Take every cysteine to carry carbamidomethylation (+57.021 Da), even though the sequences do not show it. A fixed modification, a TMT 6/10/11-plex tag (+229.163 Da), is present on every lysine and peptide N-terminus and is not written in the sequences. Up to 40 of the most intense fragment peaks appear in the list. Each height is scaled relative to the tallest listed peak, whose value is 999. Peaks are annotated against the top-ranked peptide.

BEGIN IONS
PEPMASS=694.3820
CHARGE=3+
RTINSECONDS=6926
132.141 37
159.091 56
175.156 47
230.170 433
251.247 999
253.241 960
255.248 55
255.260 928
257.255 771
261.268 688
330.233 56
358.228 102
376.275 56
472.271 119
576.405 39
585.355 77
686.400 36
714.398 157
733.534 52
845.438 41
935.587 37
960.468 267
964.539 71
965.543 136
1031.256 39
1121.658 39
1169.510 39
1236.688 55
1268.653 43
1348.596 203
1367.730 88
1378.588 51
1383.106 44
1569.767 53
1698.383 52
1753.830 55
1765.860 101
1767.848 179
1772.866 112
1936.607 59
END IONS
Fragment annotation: 376.275 (y1) | 733.534 (y2) | 935.587 (y4) | 1121.658 (y5) | 1236.688 (y6) | 1367.730 (y7) | 358.228 (b1) | 472.271 (b2) | 585.355 (b3) | 714.398 (b4) | 845.438 (b5) | 960.468 (b6) | 1348.596 (b9) | 330.233 (a1) | 686.400 (a4) | 159.091 (Imm-W) | 230.170 (intact tag)
Proposed peptide: QNLEMDWSDKK
Confidence: confident
Modifications: only the fixed ones
Elemental formula: C83[13C]12H152N19[15N]3O27S
Monoisotopic mass: 2080.1232 Da
Mass error: +0.5 ppm
Share of listed intensity explained: 25%
From protein: Tektin (MGAL_10B089700, A0A8B6FPY5)
Location: 211-221
Precursor neutral mass: 2080.124 Da

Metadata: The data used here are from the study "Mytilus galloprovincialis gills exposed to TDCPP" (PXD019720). Sample source (organism): Mytilus galloprovincialis. Proteins were cut into peptides with trypsin. Instrument = LTQ Orbitrap Elite.